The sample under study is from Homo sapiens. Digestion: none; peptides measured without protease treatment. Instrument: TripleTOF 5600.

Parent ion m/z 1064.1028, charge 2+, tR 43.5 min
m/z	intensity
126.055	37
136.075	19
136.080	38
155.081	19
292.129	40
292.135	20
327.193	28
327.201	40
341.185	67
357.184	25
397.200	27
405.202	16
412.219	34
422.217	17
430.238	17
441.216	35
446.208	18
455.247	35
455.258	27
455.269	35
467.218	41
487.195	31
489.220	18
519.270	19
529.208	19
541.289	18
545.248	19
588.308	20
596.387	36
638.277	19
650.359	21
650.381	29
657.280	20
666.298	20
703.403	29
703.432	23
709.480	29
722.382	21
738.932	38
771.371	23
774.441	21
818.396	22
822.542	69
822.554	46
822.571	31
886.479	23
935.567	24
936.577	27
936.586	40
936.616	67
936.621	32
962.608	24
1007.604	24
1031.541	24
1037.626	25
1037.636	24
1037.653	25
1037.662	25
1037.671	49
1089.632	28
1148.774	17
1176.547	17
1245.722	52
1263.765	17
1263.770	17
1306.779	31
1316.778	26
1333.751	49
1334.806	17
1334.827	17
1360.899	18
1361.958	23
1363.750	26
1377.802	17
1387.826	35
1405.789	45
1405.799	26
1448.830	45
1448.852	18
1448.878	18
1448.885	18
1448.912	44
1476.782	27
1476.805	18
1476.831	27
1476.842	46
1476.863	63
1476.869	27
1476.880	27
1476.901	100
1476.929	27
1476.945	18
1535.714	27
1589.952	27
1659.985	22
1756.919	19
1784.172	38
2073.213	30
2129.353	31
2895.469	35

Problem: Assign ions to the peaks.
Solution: 467.218: y(4); 722.382: y(7); 327.201: b(3); 596.387: b(5); 709.480: b(6); 822.554: b(7); 936.586: b(8); 1263.765: b(11); 1334.806: b(12); 1405.799: b(13); 703.403: b(13) 2+; 1476.863: b(14); 738.932: b(14) 2+; 1589.952: b(15); 1245.722: b(11)-H2O; 1316.778: b(12)-H2O; 1387.826: b(13)-H2O; 1306.779: a(12); 1448.852: a(14); 292.129: AYG internal; 341.185: PTAA internal; 357.184: INE internal; 412.219: PTAAA internal; 136.075: imm(Y)

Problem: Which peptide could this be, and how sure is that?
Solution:
1) LNVLRIINEPTAAAIAYGLD: high, 99%

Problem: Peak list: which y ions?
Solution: y4 and y7.

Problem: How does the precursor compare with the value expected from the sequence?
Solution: The error is +8.2 ppm relative to the theoretical m/z of 1064.0941.

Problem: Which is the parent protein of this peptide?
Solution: Heat shock-related 70 kDa protein 2 (HSPA2, P54652), residues 168 to 187; number of other genes with the same peptide: 4.